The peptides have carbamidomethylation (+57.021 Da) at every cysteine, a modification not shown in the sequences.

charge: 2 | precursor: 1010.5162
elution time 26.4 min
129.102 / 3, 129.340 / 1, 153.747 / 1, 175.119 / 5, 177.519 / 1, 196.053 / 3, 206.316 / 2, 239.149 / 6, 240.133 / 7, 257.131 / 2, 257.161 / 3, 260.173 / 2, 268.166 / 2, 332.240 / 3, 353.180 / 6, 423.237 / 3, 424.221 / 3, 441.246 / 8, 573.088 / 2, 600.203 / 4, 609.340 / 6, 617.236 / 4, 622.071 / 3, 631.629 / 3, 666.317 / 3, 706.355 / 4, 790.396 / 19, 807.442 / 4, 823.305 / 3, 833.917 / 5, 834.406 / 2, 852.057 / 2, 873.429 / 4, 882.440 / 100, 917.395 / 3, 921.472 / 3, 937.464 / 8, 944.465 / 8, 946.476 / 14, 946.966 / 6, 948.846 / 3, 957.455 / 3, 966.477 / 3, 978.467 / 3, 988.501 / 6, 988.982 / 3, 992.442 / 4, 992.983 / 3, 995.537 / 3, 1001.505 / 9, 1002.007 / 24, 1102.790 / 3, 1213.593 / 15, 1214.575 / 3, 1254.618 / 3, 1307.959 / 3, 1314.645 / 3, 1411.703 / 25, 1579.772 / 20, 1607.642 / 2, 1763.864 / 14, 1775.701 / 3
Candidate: KQPSPAPTPTAPAGAACLER
Conf.: 0.90
PTMs: only the fixed ones; Elemental formula: C86H142N26O28S; Calculated mass: 2019.0208 Da; Precursor mass error: -1.4 ppm; Intensity explained: 77%; Bond coverage: 9 of 19; Neutral mass: 2019.018 Da; Order not shown by the fragments: P5-A6, P9-A11, P12-E19
Peak identities:
882.440: y18++
1411.703: y14+
1002.007: prec-NH3++
1579.772: y16+
790.396: y16++
1213.593: y12+
1763.864: y18+
946.476: y19++
1001.505: prec-H2O++
944.465: y9+
937.464: y19-H2O++
441.246: b4+
240.133: b2-NH3+
988.501: b10-NH3+
353.180: int. PSPA
239.149: b2-H2O+
609.340: b6+
833.917: y17++
175.119: y1+
706.355: y14++
807.442: b8+
873.429: y18-H2O++
257.161: b2+
423.237: b4-H2O+
424.221: b4-NH3+
1314.645: y13+

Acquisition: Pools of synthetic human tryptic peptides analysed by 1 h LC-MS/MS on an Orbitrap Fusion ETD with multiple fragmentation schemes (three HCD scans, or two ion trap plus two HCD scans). Sample details: run type: standard. Fragmentation used: HCD. Origin: chemical peptide synthesis.